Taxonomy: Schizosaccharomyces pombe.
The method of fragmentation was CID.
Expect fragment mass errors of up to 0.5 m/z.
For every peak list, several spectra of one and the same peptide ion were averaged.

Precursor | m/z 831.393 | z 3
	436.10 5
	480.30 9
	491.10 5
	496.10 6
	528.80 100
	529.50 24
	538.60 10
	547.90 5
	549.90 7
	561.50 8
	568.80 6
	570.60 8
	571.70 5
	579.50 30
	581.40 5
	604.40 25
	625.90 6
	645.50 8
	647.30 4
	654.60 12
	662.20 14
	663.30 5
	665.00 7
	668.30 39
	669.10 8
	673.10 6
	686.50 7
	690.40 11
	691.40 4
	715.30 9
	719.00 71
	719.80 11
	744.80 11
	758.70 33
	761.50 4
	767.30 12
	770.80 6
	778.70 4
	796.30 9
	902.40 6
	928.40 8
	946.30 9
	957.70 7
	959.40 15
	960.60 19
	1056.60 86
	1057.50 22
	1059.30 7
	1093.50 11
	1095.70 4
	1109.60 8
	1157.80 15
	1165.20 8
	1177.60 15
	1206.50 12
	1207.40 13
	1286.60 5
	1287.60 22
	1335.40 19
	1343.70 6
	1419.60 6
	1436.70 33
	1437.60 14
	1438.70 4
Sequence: RAEEAEM[Oxidation]IM[Oxidation]IETPPTAEANTGAK
P(correct): 99%
Theoretical neutral mass: 2491.1571 Da
Protein: Cell wall alpha-1,3-glucan synthase ags1 (ags1, Q9USK8)
Interpreted peaks: [(480.30, "y10^2"), (528.80, "y11^2"), (561.50, "y6"), (579.50, "y12^2"), (668.30, "b11^2"), (686.50, "b6"), (690.40, "y7"), (691.40, "y7+i"), (719.00, "b12^2"), (758.70, "b13-H2O^2"), (761.50, "y8"), (767.30, "b13^2"), (928.40, "b8-H2O"), (946.30, "b8"), (959.40, "y10"), (1056.60, "y11"), (1057.50, "y11+i"), (1093.50, "b9"), (1109.60, "b20^2"), (1157.80, "y12"), (1206.50, "b10"), (1286.60, "y13"), (1335.40, "b11"), (1436.70, "b12"), (1437.60, "b12+i")]